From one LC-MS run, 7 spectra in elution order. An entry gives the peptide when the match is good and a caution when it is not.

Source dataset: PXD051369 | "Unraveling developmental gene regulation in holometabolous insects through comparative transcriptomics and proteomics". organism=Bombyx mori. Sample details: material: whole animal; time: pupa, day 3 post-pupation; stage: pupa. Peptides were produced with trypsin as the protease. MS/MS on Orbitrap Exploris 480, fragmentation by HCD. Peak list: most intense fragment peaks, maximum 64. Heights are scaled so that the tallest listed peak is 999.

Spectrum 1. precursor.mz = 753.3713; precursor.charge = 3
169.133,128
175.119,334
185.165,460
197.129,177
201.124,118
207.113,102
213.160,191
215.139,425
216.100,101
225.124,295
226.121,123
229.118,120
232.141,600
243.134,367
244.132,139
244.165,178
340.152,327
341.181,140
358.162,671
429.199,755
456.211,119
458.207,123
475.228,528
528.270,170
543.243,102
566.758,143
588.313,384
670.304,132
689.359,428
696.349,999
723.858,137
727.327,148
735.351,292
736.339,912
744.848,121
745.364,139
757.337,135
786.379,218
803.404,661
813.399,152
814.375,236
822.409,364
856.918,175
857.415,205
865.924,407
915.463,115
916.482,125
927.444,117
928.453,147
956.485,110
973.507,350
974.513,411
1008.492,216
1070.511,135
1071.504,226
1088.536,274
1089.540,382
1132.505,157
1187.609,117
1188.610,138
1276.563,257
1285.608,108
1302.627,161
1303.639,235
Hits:
- [Carbamyl]-VTDAVSPDKDVDGLNTINEGR	very likely
What each peak is:
169.133,128 <none>
175.119,334 <y1>
185.165,460 <none>
197.129,177 <none>
201.124,118 <none>
207.113,102 <none>
213.160,191 <none>
215.139,425 <none>
216.100,101 <none>
225.124,295 <none>
226.121,123 <b2-H2O>
229.118,120 <none>
232.141,600 <y2>
243.134,367 <none>
244.132,139 <b2>
244.165,178 <none>
340.152,327 <none>
341.181,140 <PDK internal>
358.162,671 <none>
429.199,755 <none>
456.211,119 <PDKD internal>
458.207,123 <y4-NH3>
475.228,528 <y4>
528.270,170 <none>
543.243,102 <none>
566.758,143 <none>
588.313,384 <y5>
670.304,132 <PDKDVD internal>
689.359,428 <y6>
696.349,999 <none>
723.858,137 <none>
727.327,148 <none>
735.351,292 <none>
736.339,912 <none>
744.848,121 <none>
745.364,139 <none>
757.337,135 <none>
786.379,218 <y7-NH3>
803.404,661 <y7>
813.399,152 <y15-NH3++>
814.375,236 <none>
822.409,364 <none>
856.918,175 <y16-NH3++>
857.415,205 <y16-NH3++ iso1>
865.924,407 <none>
915.463,115 <none>
916.482,125 <y8>
927.444,117 <none>
928.453,147 <none>
956.485,110 <b9>
973.507,350 <y9>
974.513,411 <y9 iso1>
1008.492,216 <none>
1070.511,135 <y10-H2O>
1071.504,226 <b10>
1088.536,274 <y10>
1089.540,382 <none>
1132.505,157 <none>
1187.609,117 <y11>
1188.610,138 <y11 iso1>
1276.563,257 <none>
1285.608,108 <b12>
1302.627,161 <y12>
1303.639,235 <y12 iso1>

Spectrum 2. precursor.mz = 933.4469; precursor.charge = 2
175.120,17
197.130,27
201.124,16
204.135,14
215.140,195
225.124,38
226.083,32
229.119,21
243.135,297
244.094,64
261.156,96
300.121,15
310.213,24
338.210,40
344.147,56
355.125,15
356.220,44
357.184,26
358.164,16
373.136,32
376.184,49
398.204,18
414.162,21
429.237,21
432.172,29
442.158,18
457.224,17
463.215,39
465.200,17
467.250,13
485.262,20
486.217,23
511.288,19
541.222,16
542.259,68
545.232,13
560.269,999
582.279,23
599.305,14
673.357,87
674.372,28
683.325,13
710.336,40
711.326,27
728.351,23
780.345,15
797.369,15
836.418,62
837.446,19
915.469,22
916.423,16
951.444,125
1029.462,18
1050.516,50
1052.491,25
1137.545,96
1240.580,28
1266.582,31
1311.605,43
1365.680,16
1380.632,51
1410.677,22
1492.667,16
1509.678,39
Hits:
- ELIENESVDYIPSDGGK with an M+1 precursor	near certain
What each peak is:
175.120,17 <none>
197.130,27 <none>
201.124,16 <none>
204.135,14 <y2>
215.140,195 <a2>
225.124,38 <b2-H2O>
226.083,32 <EN-H2O internal>
229.119,21 <none>
243.135,297 <b2>
244.094,64 <EN internal>
261.156,96 <y3>
300.121,15 <PSD internal>
310.213,24 <none>
338.210,40 <b3-H2O>
344.147,56 <none>
355.125,15 <ENE-H2O internal>
356.220,44 <b3>
357.184,26 <none>
358.164,16 <none>
373.136,32 <ENE internal>
376.184,49 <y4>
398.204,18 <none>
414.162,21 <PSDGG internal>
429.237,21 <none>
432.172,29 <none>
442.158,18 <none>
457.224,17 <none>
463.215,39 <y5>
465.200,17 <SVDY internal>
467.250,13 <b4-H2O>
485.262,20 <b4>
486.217,23 <none>
511.288,19 <none>
541.222,16 <none>
542.259,68 <y6-H2O>
545.232,13 <none>
560.269,999 <y6>
582.279,23 <b5-NH3>
599.305,14 <b5>
673.357,87 <y7>
674.372,28 <none>
683.325,13 <none>
710.336,40 <b6-H2O>
711.326,27 <b6-NH3>
728.351,23 <b6>
780.345,15 <none>
797.369,15 <b7-H2O>
836.418,62 <y8>
837.446,19 <none>
915.469,22 <none>
916.423,16 <none>
951.444,125 <y9>
1029.462,18 <none>
1050.516,50 <y10>
1052.491,25 <none>
1137.545,96 <y11>
1240.580,28 <none>
1266.582,31 <y12>
1311.605,43 <none>
1365.680,16 <none>
1380.632,51 <y13>
1410.677,22 <none>
1492.667,16 <none>
1509.678,39 <y14>

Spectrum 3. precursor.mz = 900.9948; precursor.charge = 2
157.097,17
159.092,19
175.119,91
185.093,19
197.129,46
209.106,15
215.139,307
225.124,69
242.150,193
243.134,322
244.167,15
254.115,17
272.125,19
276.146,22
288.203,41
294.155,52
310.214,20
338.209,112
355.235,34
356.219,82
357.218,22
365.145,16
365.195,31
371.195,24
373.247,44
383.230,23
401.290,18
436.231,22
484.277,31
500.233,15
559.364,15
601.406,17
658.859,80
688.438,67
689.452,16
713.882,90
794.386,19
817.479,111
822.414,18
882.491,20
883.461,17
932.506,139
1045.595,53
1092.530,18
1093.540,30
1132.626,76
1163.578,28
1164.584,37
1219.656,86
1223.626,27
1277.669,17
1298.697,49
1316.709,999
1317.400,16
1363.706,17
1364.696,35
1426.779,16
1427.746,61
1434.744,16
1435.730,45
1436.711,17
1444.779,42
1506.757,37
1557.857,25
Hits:
- EILQPSSIDESSLIIR with an M+1 precursor	near certain
What each peak is:
157.097,17 <PS-CO internal>
159.092,19 <none>
175.119,91 <y1>
185.093,19 <PS internal>
197.129,46 <none>
209.106,15 <none>
215.139,307 <a2>
225.124,69 <b2-H2O>
242.150,193 <LQ internal>
243.134,322 <b2>
244.167,15 <none>
254.115,17 <PSS-H2O internal>
272.125,19 <PSS internal>
276.146,22 <none>
288.203,41 <y2>
294.155,52 <none>
310.214,20 <none>
338.209,112 <b3-H2O>
355.235,34 <ILQ internal>
356.219,82 <b3>
357.218,22 <none>
365.145,16 <none>
365.195,31 <none>
371.195,24 <none>
373.247,44 <none>
383.230,23 <none>
401.290,18 <y3>
436.231,22 <none>
484.277,31 <b4>
500.233,15 <PSSID internal>
559.364,15 <none>
601.406,17 <y5>
658.859,80 <y12++>
688.438,67 <y6>
689.452,16 <none>
713.882,90 <y13-H2O++>
794.386,19 <none>
817.479,111 <y7>
822.414,18 <none>
882.491,20 <none>
883.461,17 <none>
932.506,139 <y8>
1045.595,53 <y9>
1092.530,18 <none>
1093.540,30 <none>
1132.626,76 <y10>
1163.578,28 <none>
1164.584,37 <none>
1219.656,86 <y11>
1223.626,27 <none>
1277.669,17 <none>
1298.697,49 <y12-H2O>
1316.709,999 <y12>
1317.400,16 <none>
1363.706,17 <none>
1364.696,35 <none>
1426.779,16 <none>
1427.746,61 <y13-NH3>
1434.744,16 <none>
1435.730,45 <none>
1436.711,17 <none>
1444.779,42 <y13>
1506.757,37 <none>
1557.857,25 <y14>

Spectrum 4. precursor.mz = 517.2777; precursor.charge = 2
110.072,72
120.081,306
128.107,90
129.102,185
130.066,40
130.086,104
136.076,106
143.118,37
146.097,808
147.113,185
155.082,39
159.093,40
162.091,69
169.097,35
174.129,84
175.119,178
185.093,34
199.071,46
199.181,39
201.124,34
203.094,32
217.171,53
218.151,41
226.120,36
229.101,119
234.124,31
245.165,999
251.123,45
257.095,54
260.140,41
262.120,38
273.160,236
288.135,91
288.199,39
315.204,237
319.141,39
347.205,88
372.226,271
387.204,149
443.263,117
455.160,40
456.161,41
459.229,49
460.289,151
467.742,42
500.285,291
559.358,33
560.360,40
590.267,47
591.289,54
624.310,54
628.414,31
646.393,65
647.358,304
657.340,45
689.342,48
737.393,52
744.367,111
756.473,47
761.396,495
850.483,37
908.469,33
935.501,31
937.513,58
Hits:
- [Delta:H(2)C(2)]-VFNFGAGPAK	very likely
What each peak is:
110.072,72 <none>
120.081,306 <imm(F)>
128.107,90 <none>
129.102,185 <y1-H2O>
130.066,40 <none>
130.086,104 <y1-NH3>
136.076,106 <none>
143.118,37 <none>
146.097,808 <none>
147.113,185 <y1>
155.082,39 <GP internal>
159.093,40 <none>
162.091,69 <none>
169.097,35 <PA internal>
174.129,84 <none>
175.119,178 <none>
185.093,34 <none>
199.071,46 <none>
199.181,39 <none>
201.124,34 <y2-NH3>
203.094,32 <none>
217.171,53 <none>
218.151,41 <y2>
226.120,36 <AGP internal>
229.101,119 <none>
234.124,31 <FN-CO internal>
245.165,999 <a2>
251.123,45 <none>
257.095,54 <none>
260.140,41 <none>
262.120,38 <FN internal>
273.160,236 <b2>
288.135,91 <none>
288.199,39 <none>
315.204,237 <y3>
319.141,39 <NFG internal>
347.205,88 <none>
372.226,271 <y4>
387.204,149 <b3>
443.263,117 <y5>
455.160,40 <none>
456.161,41 <none>
459.229,49 <none>
460.289,151 <none>
467.742,42 <none>
500.285,291 <y6>
559.358,33 <none>
560.360,40 <none>
590.267,47 <none>
591.289,54 <b5>
624.310,54 <none>
628.414,31 <none>
646.393,65 <none>
647.358,304 <y7>
657.340,45 <none>
689.342,48 <none>
737.393,52 <none>
744.367,111 <y8-NH3>
756.473,47 <none>
761.396,495 <y8>
850.483,37 <none>
908.469,33 <y9>
935.501,31 <none>
937.513,58 <none>

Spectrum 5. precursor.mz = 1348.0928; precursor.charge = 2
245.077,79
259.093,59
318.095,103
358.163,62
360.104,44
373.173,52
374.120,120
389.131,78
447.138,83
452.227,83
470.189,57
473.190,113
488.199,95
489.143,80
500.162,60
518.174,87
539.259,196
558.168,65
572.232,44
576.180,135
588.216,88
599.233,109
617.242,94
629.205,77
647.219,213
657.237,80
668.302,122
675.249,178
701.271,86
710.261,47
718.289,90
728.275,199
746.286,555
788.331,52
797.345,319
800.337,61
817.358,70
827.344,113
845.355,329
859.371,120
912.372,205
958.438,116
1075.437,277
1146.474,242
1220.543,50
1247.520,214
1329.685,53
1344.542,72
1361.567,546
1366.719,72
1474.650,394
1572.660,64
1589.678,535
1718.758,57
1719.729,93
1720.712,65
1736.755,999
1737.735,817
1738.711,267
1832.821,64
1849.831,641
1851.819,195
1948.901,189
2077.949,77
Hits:
- VASDDEEVIFDINTAYDEESGGYR with an M+1 precursor	near certain
What each peak is:
245.077,79 <DE internal>
259.093,59 <EE internal>
318.095,103 <SDD internal>
358.163,62 <EEV internal>
360.104,44 <DDE internal>
373.173,52 <b4>
374.120,120 <DEE internal>
389.131,78 <ASDD internal>
447.138,83 <SDDE internal>
452.227,83 <y4>
470.189,57 <b5-H2O>
473.190,113 <DEEV internal>
488.199,95 <b5>
489.143,80 <none>
500.162,60 <none>
518.174,87 <none>
539.259,196 <y5>
558.168,65 <none>
572.232,44 <none>
576.180,135 <none>
588.216,88 <none>
599.233,109 <b6-H2O>
617.242,94 <b6>
629.205,77 <none>
647.219,213 <none>
657.237,80 <none>
668.302,122 <y6>
675.249,178 <none>
701.271,86 <none>
710.261,47 <none>
718.289,90 <a7>
728.275,199 <b7-H2O>
746.286,555 <b7>
788.331,52 <none>
797.345,319 <y7>
800.337,61 <none>
817.358,70 <a8>
827.344,113 <b8-H2O>
845.355,329 <b8>
859.371,120 <none>
912.372,205 <y8>
958.438,116 <b9>
1075.437,277 <y9>
1146.474,242 <y10>
1220.543,50 <b11>
1247.520,214 <y11>
1329.685,53 <none>
1344.542,72 <y12-NH3>
1361.567,546 <y12>
1366.719,72 <none>
1474.650,394 <y13>
1572.660,64 <y14-NH3>
1589.678,535 <y14>
1718.758,57 <none>
1719.729,93 <y15-NH3>
1720.712,65 <none>
1736.755,999 <y15>
1737.735,817 <none>
1738.711,267 <none>
1832.821,64 <none>
1849.831,641 <y16>
1851.819,195 <none>
1948.901,189 <y17>
2077.949,77 <y18>

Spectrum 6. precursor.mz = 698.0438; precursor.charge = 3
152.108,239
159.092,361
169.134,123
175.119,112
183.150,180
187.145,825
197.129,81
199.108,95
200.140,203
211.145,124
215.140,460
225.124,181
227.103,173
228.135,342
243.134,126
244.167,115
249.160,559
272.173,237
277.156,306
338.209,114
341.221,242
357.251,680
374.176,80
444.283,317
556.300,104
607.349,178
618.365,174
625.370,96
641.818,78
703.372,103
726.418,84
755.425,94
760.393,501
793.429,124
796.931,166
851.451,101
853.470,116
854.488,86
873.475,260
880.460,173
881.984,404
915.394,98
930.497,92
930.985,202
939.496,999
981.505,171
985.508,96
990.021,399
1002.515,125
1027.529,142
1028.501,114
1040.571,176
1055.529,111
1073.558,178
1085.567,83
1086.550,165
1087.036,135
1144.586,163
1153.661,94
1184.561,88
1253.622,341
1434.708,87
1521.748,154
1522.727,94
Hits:
- LTNGLGK[Acetyl]IPEFSWYSPIK	toss-up
What each peak is:
152.108,239 <none>
159.092,361 <imm(W)>
169.134,123 <none>
175.119,112 <none>
183.150,180 <IP-CO internal>
187.145,825 <a2>
197.129,81 <b2-H2O>
199.108,95 <PE-CO internal>
200.140,203 <GK[Acetyl]-CO internal>
211.145,124 <IP internal>
215.140,460 <b2>
225.124,181 <none>
227.103,173 <PE internal>
228.135,342 <GK[Acetyl] internal>
243.134,126 <none>
244.167,115 <none>
249.160,559 <none>
272.173,237 <none>
277.156,306 <none>
338.209,114 <none>
341.221,242 <LGK[Acetyl] internal>
357.251,680 <y3>
374.176,80 <PEF internal>
444.283,317 <y4>
556.300,104 <none>
607.349,178 <y5>
618.365,174 <none>
625.370,96 <none>
641.818,78 <none>
703.372,103 <none>
726.418,84 <b7>
755.425,94 <none>
760.393,501 <y12-NH3++>
793.429,124 <y6>
796.931,166 <none>
851.451,101 <none>
853.470,116 <none>
854.488,86 <none>
873.475,260 <y15-H2O++>
880.460,173 <y7>
881.984,404 <none>
915.394,98 <none>
930.497,92 <y16-H2O++>
930.985,202 <y16-NH3++>
939.496,999 <y16++>
981.505,171 <y17-NH3++>
985.508,96 <none>
990.021,399 <y17++>
1002.515,125 <none>
1027.529,142 <y8>
1028.501,114 <none>
1040.571,176 <none>
1055.529,111 <none>
1073.558,178 <none>
1085.567,83 <none>
1086.550,165 <none>
1087.036,135 <none>
1144.586,163 <none>
1153.661,94 <none>
1184.561,88 <none>
1253.622,341 <y10>
1434.708,87 <none>
1521.748,154 <none>
1522.727,94 <none>

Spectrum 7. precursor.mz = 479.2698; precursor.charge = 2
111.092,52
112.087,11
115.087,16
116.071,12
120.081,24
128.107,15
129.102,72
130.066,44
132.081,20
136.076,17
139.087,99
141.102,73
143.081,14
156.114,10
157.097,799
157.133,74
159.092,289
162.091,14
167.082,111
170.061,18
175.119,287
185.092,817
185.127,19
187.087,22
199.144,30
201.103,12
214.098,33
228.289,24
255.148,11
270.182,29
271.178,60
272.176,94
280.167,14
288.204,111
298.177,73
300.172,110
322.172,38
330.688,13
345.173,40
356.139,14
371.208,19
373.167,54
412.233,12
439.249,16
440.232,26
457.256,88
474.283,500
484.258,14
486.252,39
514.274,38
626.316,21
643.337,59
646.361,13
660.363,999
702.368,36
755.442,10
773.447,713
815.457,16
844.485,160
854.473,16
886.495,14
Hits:
- [Acetyl]-AALWWLR	likely
What each peak is:
111.092,52 <none>
112.087,11 <imm(R-NH3)>
115.087,16 <none>
116.071,12 <none>
120.081,24 <none>
128.107,15 <none>
129.102,72 <none>
130.066,44 <none>
132.081,20 <none>
136.076,17 <none>
139.087,99 <none>
141.102,73 <none>
143.081,14 <none>
156.114,10 <none>
157.097,799 <a2>
157.133,74 <AL-CO internal>
159.092,289 <imm(W)>
162.091,14 <none>
167.082,111 <b2-H2O>
170.061,18 <none>
175.119,287 <y1>
185.092,817 <b2>
185.127,19 <AL internal>
187.087,22 <none>
199.144,30 <none>
201.103,12 <none>
214.098,33 <none>
228.289,24 <none>
255.148,11 <none>
270.182,29 <a3>
271.178,60 <y2-NH3>
272.176,94 <LW-CO internal>
280.167,14 <b3-H2O>
288.204,111 <y2>
298.177,73 <b3>
300.172,110 <LW internal>
322.172,38 <y4-NH3++>
330.688,13 <y4++>
345.173,40 <WW-CO internal>
356.139,14 <none>
371.208,19 <ALW internal>
373.167,54 <WW internal>
412.233,12 <none>
439.249,16 <none>
440.232,26 <none>
457.256,88 <y3-NH3>
474.283,500 <y3>
484.258,14 <b4>
486.252,39 <LWW internal>
514.274,38 <none>
626.316,21 <none>
643.337,59 <y4-NH3>
646.361,13 <none>
660.363,999 <y4>
702.368,36 <none>
755.442,10 <none>
773.447,713 <y5>
815.457,16 <none>
844.485,160 <y6>
854.473,16 <none>
886.495,14 <none>